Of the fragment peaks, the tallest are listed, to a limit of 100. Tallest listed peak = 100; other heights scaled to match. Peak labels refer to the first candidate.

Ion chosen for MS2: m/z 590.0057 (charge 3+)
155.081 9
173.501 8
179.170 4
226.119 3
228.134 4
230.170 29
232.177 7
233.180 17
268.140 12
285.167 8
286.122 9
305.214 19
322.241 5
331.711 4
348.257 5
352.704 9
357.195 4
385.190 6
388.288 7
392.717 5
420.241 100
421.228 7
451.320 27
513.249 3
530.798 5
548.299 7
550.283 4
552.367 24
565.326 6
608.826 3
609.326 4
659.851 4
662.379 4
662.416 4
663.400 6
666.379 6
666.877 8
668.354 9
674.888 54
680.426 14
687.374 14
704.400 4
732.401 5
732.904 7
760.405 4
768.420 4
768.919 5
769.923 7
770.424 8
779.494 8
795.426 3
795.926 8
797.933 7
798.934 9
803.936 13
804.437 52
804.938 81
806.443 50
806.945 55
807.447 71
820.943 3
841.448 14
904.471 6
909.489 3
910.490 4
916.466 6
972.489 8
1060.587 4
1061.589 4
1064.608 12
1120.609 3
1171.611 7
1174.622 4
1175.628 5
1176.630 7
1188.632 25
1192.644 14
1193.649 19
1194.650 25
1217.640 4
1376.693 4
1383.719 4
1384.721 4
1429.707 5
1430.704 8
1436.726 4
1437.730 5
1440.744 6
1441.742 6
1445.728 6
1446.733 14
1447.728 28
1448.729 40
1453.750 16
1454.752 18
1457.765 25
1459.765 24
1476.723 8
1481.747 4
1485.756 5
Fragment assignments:
m/z 451.320: y1
m/z 552.367: y2
m/z 680.426: y3
m/z 779.494: y4
m/z 1064.608: y7
m/z 674.888: y9(2+)
m/z 420.241: b1
m/z 548.299: b2
m/z 704.400: b3
m/z 352.704: b3(2+)
m/z 608.826: b8(2+)
m/z 662.416: y3-H2O
m/z 663.400: y3-NH3
m/z 331.711: y3-H2O(2+)
m/z 666.379: y9-NH3(2+)
m/z 687.374: b3-NH3
m/z 392.717: b4-NH3(2+)
m/z 841.448: b5-NH3
m/z 421.228: b5-NH3(2+)
m/z 972.489: b6-NH3
m/z 286.122: int(PGM)
m/z 385.190: int(PGMV)
m/z 513.249: int(PGMVQ)
m/z 305.214: tag ion
m/z 609.326: b8(2+) M+1
m/z 666.877: y9-NH3(2+) M+1
Best match: [TMTpro]-DQRPGMVQTK[TMTpro]
Chance of being right: 0.99
Calculated mass: 1766.9958 Da
Matched intensity: 29%
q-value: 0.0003
Protein match: Receptor-type tyrosine-protein phosphatase N2 (Ptprn2, Q63475)
Measured neutral mass: 1766.995 Da
Order not shown by the fragments: P4-M6

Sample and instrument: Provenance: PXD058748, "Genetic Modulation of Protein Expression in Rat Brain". The sample is from Rattus norvegicus. Sample conditions: material: whole brain. Proteolysis was carried out with trypsin. Which instrument and fragmentation? Orbitrap Fusion and HCD.